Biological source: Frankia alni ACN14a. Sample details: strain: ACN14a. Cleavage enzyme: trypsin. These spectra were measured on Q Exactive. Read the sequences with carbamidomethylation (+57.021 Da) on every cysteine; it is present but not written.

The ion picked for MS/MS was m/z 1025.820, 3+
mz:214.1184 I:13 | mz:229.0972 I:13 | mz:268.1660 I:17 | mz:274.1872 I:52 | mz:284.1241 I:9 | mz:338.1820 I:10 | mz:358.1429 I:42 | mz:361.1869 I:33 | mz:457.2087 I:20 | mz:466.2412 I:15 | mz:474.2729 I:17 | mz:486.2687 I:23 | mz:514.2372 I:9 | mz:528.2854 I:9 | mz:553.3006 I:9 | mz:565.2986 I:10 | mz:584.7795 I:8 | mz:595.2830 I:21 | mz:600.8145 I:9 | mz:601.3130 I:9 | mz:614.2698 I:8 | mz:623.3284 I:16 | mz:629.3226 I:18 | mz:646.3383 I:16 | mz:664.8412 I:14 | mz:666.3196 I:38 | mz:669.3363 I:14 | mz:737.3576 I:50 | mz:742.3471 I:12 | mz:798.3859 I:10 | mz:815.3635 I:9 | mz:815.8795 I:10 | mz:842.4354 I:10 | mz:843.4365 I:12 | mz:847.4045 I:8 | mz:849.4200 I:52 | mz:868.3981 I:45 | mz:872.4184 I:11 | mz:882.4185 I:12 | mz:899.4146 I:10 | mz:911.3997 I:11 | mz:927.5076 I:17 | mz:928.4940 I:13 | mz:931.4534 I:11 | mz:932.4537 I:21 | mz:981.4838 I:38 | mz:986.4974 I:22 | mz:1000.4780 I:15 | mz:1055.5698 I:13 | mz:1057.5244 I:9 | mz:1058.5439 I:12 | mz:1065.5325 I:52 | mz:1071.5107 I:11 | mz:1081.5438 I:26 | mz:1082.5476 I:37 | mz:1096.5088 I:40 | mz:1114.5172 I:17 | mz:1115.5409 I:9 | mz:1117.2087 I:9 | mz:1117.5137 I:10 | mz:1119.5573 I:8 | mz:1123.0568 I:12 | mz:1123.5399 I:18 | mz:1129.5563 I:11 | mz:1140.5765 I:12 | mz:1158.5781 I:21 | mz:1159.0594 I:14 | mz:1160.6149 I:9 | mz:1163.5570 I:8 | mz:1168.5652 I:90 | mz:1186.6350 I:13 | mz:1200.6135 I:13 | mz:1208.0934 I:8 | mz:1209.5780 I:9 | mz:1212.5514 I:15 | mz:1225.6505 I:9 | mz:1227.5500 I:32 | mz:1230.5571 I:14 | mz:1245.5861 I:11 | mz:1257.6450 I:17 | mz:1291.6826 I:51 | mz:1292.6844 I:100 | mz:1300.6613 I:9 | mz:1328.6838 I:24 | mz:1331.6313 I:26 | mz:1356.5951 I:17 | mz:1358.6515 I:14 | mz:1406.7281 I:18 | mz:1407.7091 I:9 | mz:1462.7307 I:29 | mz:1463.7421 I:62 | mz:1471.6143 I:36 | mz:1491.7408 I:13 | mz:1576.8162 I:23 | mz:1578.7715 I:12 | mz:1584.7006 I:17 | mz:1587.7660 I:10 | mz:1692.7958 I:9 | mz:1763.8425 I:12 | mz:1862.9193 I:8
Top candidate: GAPYTRPLAQMAAYLDEMDLMAAEQYR
Reliability: secure, 99%
Lower-ranked matches: none in contention
Chemical formula: C134H207N35O42S3
Bonds covered: 17 of 26
Protein: Luciferase-like domain-containing protein (FRAAL0072, Q0RUI5)
Residues: 121-147
Neutral mass: 3074.438 Da
Residues whose order the peaks leave open: G1-R6, P7-A9, M11-A12, Y26-R27
Ions assigned:
338.18 → y2
466.24 → y3
528.29 → b10(2+)
595.28 → y4
629.32 → b12(2+)
646.34 → b6
664.84 → b13(2+)
666.32 → y5
737.36 → y6
868.40 → y7
927.51 → b9
981.48 → y8
1055.57 → b10
1096.51 → y9
1227.55 → y10
1257.65 → b12
1328.68 → b13
1356.60 → y11
1463.74 → a14
1471.61 → y12
1491.74 → b14
1584.70 → y13